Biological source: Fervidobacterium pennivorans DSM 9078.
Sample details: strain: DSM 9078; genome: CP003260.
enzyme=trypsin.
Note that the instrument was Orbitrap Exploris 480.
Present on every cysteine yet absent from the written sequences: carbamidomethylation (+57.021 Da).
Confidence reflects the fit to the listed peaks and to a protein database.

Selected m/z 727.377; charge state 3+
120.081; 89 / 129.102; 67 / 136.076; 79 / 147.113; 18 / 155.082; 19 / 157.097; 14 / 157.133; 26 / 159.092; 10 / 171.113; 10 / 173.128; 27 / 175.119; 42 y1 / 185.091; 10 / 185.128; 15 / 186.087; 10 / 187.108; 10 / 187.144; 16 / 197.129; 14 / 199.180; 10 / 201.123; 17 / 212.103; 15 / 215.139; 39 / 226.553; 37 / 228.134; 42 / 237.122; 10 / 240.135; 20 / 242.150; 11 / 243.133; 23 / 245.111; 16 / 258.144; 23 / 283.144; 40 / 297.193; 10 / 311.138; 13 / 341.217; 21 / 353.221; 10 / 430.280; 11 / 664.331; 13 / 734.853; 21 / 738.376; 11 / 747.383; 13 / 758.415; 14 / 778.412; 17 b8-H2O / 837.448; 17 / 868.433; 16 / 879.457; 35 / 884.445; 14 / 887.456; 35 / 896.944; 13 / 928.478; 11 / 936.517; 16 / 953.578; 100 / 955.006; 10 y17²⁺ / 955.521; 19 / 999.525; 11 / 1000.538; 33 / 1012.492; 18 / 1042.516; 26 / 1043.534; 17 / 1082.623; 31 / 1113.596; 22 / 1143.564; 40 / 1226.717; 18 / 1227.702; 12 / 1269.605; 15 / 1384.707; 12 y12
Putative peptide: DGVPSIINPEDKNALEEALR [possible]
Precursor neutral mass: 2179.109 Da
Probably co-isolated: VQLLIEAAVENVR/2 at m/z 727.42, with b2 = 228.134, b3 = 341.217, y7 = 758.415, y8 = 887.456, y9 = 1000.538, y11 = 1226.717